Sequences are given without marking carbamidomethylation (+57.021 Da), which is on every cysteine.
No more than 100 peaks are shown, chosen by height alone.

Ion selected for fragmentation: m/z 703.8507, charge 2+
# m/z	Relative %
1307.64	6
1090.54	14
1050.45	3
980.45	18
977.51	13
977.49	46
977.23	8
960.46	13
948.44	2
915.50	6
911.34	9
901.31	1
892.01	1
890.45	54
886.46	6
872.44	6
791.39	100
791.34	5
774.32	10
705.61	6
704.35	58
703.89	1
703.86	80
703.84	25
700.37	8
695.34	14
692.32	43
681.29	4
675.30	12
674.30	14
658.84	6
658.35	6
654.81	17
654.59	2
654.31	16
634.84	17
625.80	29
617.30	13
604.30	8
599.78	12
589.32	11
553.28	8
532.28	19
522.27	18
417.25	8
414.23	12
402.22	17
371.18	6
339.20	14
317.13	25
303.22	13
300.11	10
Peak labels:
303.22,y2
417.25,y3
532.28,y4
692.32,y5
791.39,y6
890.45,y7
977.49,y8
625.80,y10(2+)
1307.64,y11
654.31,y11(2+)
317.13,b3
674.30,y5-H2O
872.44,y7-H2O
960.46,y8-NH3
617.30,y10-NH3(2+)
695.34,parent-NH3(2+)
654.81,y11(2+) iso1
Best candidate: VGCLSVVCDNKR (99%)
Elemental formula: C56H99N19O19S2 | Mass error: +4.4 ppm | Intensity explained: 50% | Bond coverage: 10 of 11 | Protein's organism: Chlamydomonas reinhardtii | Neutral mass: 1405.687 Da

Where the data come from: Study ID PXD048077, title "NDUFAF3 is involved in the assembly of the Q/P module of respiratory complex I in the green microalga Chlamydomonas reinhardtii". The sample was obtained from Chlamydomonas reinhardtii. The proteins underwent trypsin digestion. Recorded on Q Exactive.